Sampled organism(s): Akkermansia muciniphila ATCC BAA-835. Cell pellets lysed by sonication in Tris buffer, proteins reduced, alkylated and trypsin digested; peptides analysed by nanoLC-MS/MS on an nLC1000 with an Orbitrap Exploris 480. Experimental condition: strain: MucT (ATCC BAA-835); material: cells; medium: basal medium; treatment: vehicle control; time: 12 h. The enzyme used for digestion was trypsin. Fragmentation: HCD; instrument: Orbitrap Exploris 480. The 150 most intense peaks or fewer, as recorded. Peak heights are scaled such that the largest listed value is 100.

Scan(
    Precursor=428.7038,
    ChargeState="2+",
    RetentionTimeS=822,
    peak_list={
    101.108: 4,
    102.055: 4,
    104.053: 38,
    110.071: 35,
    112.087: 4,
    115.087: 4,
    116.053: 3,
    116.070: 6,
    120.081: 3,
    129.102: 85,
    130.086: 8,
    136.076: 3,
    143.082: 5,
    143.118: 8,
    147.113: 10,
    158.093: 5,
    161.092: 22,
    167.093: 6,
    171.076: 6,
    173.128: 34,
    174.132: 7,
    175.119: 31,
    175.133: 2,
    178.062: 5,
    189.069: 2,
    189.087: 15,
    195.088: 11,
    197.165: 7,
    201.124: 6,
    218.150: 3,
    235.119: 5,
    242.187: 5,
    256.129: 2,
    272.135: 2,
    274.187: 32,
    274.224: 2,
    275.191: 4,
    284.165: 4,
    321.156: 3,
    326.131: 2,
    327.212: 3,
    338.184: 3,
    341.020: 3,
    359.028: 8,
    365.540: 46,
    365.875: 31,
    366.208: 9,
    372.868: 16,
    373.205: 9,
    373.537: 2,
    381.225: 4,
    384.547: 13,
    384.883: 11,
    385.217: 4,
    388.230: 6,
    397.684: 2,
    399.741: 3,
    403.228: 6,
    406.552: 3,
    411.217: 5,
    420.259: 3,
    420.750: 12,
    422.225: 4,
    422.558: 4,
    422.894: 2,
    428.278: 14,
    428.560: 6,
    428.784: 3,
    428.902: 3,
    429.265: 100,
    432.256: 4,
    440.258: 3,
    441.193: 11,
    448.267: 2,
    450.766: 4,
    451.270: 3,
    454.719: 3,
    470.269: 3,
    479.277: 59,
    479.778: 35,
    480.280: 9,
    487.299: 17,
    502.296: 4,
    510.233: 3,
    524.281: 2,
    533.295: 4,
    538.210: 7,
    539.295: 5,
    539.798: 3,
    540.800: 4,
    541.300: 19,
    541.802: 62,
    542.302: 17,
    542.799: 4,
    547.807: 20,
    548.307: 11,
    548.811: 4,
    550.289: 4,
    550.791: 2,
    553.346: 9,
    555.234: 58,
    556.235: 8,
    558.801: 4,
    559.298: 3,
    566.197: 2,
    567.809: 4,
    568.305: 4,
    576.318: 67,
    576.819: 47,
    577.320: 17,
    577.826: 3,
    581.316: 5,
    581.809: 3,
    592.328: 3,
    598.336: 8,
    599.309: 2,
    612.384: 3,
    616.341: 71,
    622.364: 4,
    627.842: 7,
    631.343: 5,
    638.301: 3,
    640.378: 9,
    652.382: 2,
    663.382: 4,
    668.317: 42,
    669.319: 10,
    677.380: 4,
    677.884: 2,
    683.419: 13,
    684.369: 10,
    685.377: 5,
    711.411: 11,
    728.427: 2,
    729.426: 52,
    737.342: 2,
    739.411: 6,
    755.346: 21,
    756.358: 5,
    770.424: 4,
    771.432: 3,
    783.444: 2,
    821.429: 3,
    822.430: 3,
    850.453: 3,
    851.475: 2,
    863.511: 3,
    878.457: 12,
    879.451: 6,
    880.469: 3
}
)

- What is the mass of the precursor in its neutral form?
  It is 855.393 Da, since (m/z − 1.00728) × 2 gives that value.

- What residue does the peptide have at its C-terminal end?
  R, that is, arginine.

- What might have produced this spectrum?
  1. TSINCYR 0.99

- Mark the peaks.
  555.234 = y(4); 668.317 = y(5); 175.119 = y(1); 161.092 = a(2); 755.346 = y(6); 189.087 = b(2); 441.193 = y(3); 669.319 = y(5) isotope; 556.235 = y(4) isotope; 538.210 = y(4)-NH3; 171.076 = b(2)-H2O; 158.093 = y(1)-NH3; 112.087 = R-NH3 immonium; 321.156 = y(2)-NH3; 136.076 = Y immonium; 338.184 = y(2); 737.342 = y(6)-H2O

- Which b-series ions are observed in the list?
  b2.